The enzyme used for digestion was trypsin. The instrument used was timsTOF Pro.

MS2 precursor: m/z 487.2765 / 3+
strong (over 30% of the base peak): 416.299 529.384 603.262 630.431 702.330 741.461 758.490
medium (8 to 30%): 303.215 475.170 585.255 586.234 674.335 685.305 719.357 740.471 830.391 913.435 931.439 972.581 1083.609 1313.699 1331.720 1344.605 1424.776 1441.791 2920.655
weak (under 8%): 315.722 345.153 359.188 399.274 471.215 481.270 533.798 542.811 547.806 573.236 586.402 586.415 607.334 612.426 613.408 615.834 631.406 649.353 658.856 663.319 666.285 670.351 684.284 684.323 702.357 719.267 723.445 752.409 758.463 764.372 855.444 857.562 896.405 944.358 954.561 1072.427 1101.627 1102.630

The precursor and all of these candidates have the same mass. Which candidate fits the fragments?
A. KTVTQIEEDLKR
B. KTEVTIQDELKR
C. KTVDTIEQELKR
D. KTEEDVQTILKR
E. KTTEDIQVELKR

(D)
For the b and y ions, the match counts are 4 for A, 6 for B, 4 for C, 16 for D and 4 for E.

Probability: 0.99
Fragment matches: [(303.215, "y2"), (315.722, "y5^2+"), (359.188, "b3"), (399.274, "y3-NH3"), (416.299, "y3"), (471.215, "b4-NH3"), (475.170, "internal TEED"), (481.270, "p-H2O^3+"), (529.384, "y4"), (542.811, "y9-NH3^2+"), (585.255, "b5-H2O"), (586.234, "b5-NH3"), (603.262, "b5"), (607.334, "y10-NH3^2+"), (612.426, "y5-H2O"), (613.408, "y5-NH3"), (615.834, "y10^2+"), (630.431, "y5"), (674.335, "a6"), (684.323, "b6-H2O"), (685.305, "b6-NH3"), (702.330, "b6"), (740.471, "y6-H2O"), (741.461, "y6-NH3"), (758.490, "y6"), (830.391, "b7"), (857.562, "y7"), (913.435, "b8-H2O"), (931.439, "b8"), (954.561, "y8-H2O"), (972.581, "y8"), (1083.609, "y9-H2O"), (1101.627, "y9"), (1313.699, "y11-H2O"), (1331.720, "y11")]